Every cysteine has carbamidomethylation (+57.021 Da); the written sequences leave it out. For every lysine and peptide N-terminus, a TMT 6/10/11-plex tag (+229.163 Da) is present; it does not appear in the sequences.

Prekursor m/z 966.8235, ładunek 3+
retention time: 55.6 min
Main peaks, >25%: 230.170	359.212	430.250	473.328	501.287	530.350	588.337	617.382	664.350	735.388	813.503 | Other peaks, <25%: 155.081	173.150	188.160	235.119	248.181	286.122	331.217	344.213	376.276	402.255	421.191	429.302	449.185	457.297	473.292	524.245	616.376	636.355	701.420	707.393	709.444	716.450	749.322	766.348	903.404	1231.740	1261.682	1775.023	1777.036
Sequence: EAAYAPPASGNQNHPGMYPVSGPK (secure)
Formula: C123[13C]8H198N32[15N]2O38S
Mass error: -1.7 ppm
Matched intensity: 78%
Bonds covered: 12 of 23
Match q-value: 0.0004
Protein match: Lipoma-preferred partner homolog (Lpp, Q8BFW7)
Species: Mus musculus
Observed mass: 2897.449 Da
Order not fixed by the main ion series: P6-H14, P15-Y18
Ions assigned: 376.276 y1, 473.328 y2, 530.350 y3, 617.382 y4, 716.450 y5, 813.503 y6, 1261.682 y10, 359.212 b1, 430.250 b2, 501.287 b3, 664.350 b4, 735.388 b5, 331.217 a1, 402.255 a2, 473.292 a3, 636.355 a4, 707.393 a5, 155.081 int(PG), 235.119 int(HP), 286.122 int(PGM), 449.185 int(PGMY), 524.245 int(PPASGN), 230.170 whole tag

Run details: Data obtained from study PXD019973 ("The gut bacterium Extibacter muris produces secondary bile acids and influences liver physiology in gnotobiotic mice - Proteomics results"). Species sampled: Mus musculus. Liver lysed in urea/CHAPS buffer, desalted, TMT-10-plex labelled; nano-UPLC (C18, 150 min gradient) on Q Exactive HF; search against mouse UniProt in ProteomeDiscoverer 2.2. Sample conditions: material: liver. Digestion: trypsin. The experiment used Q Exactive HF as its mass spectrometer.